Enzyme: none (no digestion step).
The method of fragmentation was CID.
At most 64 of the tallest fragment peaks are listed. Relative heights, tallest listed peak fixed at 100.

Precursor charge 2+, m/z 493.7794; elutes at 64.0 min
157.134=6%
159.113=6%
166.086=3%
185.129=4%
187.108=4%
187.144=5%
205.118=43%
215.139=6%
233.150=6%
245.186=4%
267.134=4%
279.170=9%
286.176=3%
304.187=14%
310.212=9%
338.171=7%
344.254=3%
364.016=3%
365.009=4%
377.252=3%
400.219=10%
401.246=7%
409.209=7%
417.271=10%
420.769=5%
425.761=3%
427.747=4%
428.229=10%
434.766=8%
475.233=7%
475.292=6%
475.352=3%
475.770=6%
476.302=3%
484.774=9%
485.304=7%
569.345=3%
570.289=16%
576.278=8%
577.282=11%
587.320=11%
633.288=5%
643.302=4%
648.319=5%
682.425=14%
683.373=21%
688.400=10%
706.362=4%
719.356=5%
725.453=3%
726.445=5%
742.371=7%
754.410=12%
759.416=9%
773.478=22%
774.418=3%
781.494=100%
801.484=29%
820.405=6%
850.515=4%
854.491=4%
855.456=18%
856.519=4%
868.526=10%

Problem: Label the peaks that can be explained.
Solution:
y2-H2O 215.139
y2 233.150
y3-H2O 286.176
y3 304.187
y4 417.271
p-H2O^2+ 484.774
b5 570.289
b6 683.373
y7-H2O 726.445
b7 754.410
y8-H2O 854.491
b8 855.456

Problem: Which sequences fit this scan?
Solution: NQVEVIATL
Probability correct: 99%
Likely also present: ALLDRIVSV (2+), giving b2 185.129, y2 205.118, b5 569.345, b6 682.425, y6 688.400, b7 781.494, y7 801.484, b8 868.526